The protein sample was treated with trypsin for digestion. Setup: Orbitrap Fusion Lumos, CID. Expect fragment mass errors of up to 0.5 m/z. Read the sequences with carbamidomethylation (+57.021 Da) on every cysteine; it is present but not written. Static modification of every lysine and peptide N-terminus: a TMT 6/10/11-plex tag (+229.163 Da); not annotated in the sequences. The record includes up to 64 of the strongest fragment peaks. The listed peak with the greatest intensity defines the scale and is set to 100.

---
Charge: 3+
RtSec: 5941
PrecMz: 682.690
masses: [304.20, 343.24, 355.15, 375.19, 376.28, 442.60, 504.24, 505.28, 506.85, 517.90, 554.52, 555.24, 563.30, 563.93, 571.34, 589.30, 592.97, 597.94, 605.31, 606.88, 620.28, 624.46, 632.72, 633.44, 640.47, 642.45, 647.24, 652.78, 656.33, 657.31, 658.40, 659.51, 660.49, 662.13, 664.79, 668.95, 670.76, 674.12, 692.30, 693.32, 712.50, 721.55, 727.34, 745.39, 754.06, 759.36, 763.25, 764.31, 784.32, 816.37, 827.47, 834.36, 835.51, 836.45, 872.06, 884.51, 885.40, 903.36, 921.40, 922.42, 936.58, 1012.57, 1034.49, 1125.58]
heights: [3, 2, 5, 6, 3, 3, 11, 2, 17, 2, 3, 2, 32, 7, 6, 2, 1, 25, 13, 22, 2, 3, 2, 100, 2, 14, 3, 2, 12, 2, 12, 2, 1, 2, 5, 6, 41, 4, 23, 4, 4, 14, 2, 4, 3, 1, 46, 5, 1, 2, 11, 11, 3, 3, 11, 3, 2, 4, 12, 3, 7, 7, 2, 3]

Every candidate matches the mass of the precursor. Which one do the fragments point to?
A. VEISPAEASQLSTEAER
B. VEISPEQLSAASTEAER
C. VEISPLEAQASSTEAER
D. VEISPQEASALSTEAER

VEISPEQLSAASTEAER, choice B.

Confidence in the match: almost certain
Annotation: 304.20: y2+, 375.19: y3+, 504.24: y4+, 505.28: y4+ M+1, 506.85: b7++, 563.30: b8++, 571.34: b3+, 597.94: b9-H2O++, 605.31: y5+, 606.88: b9++, 633.44: b10-H2O++, 640.47: b4-H2O+, 642.45: b10++, 658.40: b4+, 659.51: b4+ M+1, 668.95: b11-H2O++, 692.30: y6+, 693.32: y6+ M+1, 721.55: b12++, 745.39: y7-H2O+, 763.25: y7+, 764.31: y7+ M+1, 816.37: y8-H2O+, 827.47: b14-H2O++, 834.36: y8+, 835.51: y8+ M+1, 836.45: b14++, 872.06: b15++, 884.51: b6+, 885.40: b6+ M+1, 903.36: y9-H2O+, 921.40: y9+, 922.42: y9+ M+1, 936.58: b16++, 1012.57: b7+, 1034.49: y10+, 1125.58: b8+